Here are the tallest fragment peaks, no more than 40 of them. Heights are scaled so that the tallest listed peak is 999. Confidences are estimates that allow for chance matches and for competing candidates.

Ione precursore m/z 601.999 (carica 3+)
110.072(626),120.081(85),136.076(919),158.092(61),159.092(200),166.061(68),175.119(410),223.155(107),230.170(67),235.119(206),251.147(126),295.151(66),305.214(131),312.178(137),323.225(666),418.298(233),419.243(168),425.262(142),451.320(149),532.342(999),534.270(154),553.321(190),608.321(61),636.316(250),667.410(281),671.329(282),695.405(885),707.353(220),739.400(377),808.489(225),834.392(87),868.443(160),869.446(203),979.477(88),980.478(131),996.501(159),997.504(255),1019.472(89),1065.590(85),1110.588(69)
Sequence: (+304.21)-LNYLQEWQLHR (confident, 99%)
PTMs: a TMTpro tag on the N-terminus; Elemental formula: C77[13C]7H127N21[15N]2O21; Calculated mass: 1802.9752 Da; Cleavages seen: 10 of 10; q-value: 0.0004; Protein match: Leucine-rich repeat-containing protein 39 (LRRC39, A0A9F5MP98); Species: Python bivittatus; Neutral mass: 1802.975 Da; Residues whose order the peaks leave open: none
Peak assignments: [(532.34, "b2"), (136.08, "immonium Y"), (695.41, "b3"), (110.07, "immonium H"), (175.12, "y1"), (739.40, "y5"), (667.41, "a3"), (418.30, "b1"), (808.49, "b4"), (159.09, "immonium W"), (553.32, "y4"), (868.44, "y6"), (996.50, "y7"), (425.26, "y3"), (312.18, "y2"), (305.21, "intact tag"), (979.48, "y7-17"), (1065.59, "b6"), (295.15, "y2-17"), (158.09, "y1-17")]

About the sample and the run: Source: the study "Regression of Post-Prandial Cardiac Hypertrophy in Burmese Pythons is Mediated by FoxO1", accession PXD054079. The biological material was derived from Python bivittatus. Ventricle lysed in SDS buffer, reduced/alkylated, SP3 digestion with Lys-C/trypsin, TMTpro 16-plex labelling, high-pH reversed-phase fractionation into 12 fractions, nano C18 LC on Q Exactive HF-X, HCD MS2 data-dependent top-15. Experimental condition: material: heart ventricle tissue; mixed: pooled feeding timepoints (TMT multiplex). Proteins were cut into peptides with trypsin. MS used: Q Exactive HF-X. Note that fragments of known charge are reported as if singly charged.